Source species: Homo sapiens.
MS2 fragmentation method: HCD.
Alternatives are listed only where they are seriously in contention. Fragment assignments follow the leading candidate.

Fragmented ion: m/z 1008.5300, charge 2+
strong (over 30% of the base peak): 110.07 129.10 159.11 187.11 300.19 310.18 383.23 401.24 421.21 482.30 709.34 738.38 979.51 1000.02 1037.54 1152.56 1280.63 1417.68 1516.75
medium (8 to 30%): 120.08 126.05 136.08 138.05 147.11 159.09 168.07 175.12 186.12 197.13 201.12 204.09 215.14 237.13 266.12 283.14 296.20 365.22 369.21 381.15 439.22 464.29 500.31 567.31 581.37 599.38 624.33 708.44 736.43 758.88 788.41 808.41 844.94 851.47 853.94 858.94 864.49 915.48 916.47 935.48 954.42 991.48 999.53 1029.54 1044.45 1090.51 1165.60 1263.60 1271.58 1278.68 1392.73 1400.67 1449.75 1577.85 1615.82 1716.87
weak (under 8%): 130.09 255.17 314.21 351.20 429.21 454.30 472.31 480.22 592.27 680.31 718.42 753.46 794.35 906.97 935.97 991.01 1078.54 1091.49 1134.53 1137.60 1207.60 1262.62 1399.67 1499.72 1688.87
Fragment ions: y_1 147.11, y_2 310.18, y_3 439.22, y_4 567.31, y_5 624.33, y_6 738.38, y_7 851.47, y_8 1037.54, y_9 1152.56, y_10 1280.63, y_11 1417.68, y_11++ 709.34, y_12 1516.75, y_12++ 758.88, y_13 1615.82, y_13++ 808.41, y_14 1716.87, y_14++ 858.94, y_15++ 915.48, b_2 187.11, b_3 300.19, b_4 401.24, b_5 500.31, b_6 599.38, b_7 736.43, b_8 864.49, b_9 979.51, b_10 1165.60, b_11 1278.68, b_12 1392.73, b_13 1449.75, b_14 1577.85, b_15++ 853.94, b_16++ 935.48, y_1-H2O 129.10, y_1-NH3 130.09, y_3-H2O 421.21, y_10-H2O 1262.62, y_10-NH3 1263.60, y_11-H2O 1399.67, y_12-NH3 1499.72, y_15-NH3++ 906.97, b_4-H2O 383.23, b_5-H2O 482.30, b_6-H2O 581.37, b_7-H2O 718.42, b_15-H2O 1688.87, b_15-H2O++ 844.94, a_2 159.11, a_5 472.31, a_7 708.44, a_10 1137.60, precursor-H2O++ 999.53, precursor-NH3++ 1000.02, int(GK) 186.12, int(LT-H2O) 197.13, int(TV) 201.12, int(LT) 215.14, int(VH) 237.13, int(HQ) 266.12, int(VLT-H2O) 296.20, int(VLT) 314.21, int(HQD) 381.15, int(NGKE) 429.21, int(VHQD) 480.22, imm(H) 110.07, imm(Y) 136.08, imm(W) 159.09
Best match: SVLTVVHQDWLNGKEYK
Estimated confidence: 99%
PTMs: none
Molecular formula: C92H142N24O27
Calculated mass: 2015.0476 Da
Precursor error: -1.1 ppm
Protein's organism: Homo sapiens
Neutral mass: 2015.045 Da
Order not shown by the fragments: S1-V2